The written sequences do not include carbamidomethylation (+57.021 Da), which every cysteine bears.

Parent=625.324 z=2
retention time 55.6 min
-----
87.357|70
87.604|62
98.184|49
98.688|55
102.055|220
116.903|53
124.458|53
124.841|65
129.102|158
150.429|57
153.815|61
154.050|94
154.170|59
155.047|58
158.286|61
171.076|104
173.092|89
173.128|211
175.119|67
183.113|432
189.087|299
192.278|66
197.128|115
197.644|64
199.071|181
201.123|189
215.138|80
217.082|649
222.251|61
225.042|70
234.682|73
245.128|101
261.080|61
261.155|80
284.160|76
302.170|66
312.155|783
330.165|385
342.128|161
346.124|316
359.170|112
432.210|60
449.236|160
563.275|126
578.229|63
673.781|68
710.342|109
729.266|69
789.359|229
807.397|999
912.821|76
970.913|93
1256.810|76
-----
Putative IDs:
1) ISEIPFNSTNK, probability 0.99
Chemical formula: C55H88N14O19; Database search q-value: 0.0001; Protein match: Sodium/potassium-transporting ATPase subunit alpha (ATP1A1, A0A671YXF5); Order not shown by the fragments: I1-S2, S8-T9, N10-K11
Identified fragments:
102.055	E immonium
129.102	y1-H2O
171.076	internal ST-H2O
173.128	a2
183.113	b2-H2O
189.087	internal ST
199.071	internal SE-H2O
201.123	b2
217.082	internal SE
245.128	internal PF
261.155	y2
302.170	a3
312.155	b3-H2O
330.165	b3
359.170	internal PFN
432.210	y4-NH3
449.236	y4
563.275	y5
710.342	y6
807.397	y7

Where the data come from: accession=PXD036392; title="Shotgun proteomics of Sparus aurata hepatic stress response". Taxon: Sparus aurata. The sample: material: liver; trial: overcrowding; time: 54 days. Proteins were subjected to digestion with trypsin. Instrument of acquisition: Q Exactive.